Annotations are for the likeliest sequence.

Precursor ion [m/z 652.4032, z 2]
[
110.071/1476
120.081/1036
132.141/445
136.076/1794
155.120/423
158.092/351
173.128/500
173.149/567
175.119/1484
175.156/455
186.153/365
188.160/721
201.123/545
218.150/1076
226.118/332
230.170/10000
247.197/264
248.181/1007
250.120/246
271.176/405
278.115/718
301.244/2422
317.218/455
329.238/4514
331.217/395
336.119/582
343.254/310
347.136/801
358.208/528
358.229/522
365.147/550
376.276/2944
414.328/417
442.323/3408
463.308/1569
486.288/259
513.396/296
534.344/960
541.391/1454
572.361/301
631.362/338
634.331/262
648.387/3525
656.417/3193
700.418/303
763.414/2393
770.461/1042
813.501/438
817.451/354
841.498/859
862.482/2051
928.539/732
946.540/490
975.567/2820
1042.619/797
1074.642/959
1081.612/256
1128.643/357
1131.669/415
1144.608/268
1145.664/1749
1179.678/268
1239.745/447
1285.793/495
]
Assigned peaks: 376.276: y1 +K[+229.1629], 463.308: y2 +S, 534.344: y3 +A, 648.387: y4 +N, 763.414: y5 +D, 862.482: y6 +V, 975.567: y7 +L, 329.238: b1 +[+229.1629]-V, 442.323: b2 +L, 541.391: b3 +V, 656.417: b4 +D, 770.461: b5 +N, 841.498: b6 +A, 631.362: y4-NH3, 301.244: a1, 414.328: a2, 513.396: a3, 813.501: a6, 230.170: whole tag
Candidates:
#1 [+229.1629]-VLVDNASK[+229.1629] - 99%
Mods: a TMT 6/10/11-plex tag on the N-terminus and a TMT 6/10/11-plex tag on K8; Elemental formula: C52[13C]8H104N12[15N]2O17; Calculated monoisotopic mass: 1302.7913 Da; Error: +0.4 ppm; Intensity explained: 62%; Bond coverage: 7 of 7; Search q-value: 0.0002

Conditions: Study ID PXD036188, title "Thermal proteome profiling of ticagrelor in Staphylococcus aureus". The sample derives from Staphylococcus aureus. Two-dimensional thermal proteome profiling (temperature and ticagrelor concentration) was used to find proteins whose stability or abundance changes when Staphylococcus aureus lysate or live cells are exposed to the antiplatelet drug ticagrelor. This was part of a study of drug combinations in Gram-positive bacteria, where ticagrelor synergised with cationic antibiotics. Conditions of this sample: tmt mix: ticagrelor doses and temperatures (2D thermal proteome profiling). The digestion used trypsin. Data were collected on Q Exactive.